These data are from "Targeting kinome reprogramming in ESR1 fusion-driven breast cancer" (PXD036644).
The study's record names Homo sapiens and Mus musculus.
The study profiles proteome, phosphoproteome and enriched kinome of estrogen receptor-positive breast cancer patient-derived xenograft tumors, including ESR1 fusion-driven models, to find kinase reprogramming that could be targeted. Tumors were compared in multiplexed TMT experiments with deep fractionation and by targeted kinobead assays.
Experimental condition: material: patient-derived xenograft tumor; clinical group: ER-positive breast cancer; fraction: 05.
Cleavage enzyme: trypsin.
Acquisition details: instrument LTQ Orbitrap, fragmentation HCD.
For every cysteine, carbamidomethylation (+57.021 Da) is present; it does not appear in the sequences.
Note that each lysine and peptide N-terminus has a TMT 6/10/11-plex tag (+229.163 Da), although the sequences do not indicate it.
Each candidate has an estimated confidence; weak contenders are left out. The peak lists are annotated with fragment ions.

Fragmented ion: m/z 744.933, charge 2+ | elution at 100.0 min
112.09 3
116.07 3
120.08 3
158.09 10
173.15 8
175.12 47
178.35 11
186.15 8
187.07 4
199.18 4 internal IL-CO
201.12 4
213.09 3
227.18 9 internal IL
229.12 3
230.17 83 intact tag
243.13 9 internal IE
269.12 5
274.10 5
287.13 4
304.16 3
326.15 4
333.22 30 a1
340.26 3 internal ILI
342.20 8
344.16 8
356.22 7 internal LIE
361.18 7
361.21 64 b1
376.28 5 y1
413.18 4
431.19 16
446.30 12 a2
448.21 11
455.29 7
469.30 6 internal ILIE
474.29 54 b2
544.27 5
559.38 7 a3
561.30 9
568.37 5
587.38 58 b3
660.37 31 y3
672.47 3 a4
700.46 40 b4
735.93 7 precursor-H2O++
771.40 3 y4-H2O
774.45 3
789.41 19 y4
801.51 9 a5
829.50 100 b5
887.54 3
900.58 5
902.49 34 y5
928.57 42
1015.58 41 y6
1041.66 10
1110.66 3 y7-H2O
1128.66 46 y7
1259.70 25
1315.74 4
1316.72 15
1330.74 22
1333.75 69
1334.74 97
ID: MILIEM[Oxidation]HK
ID confidence: 75%
Runners-up: another sequence or form 25%
Observed mass: 1487.851 Da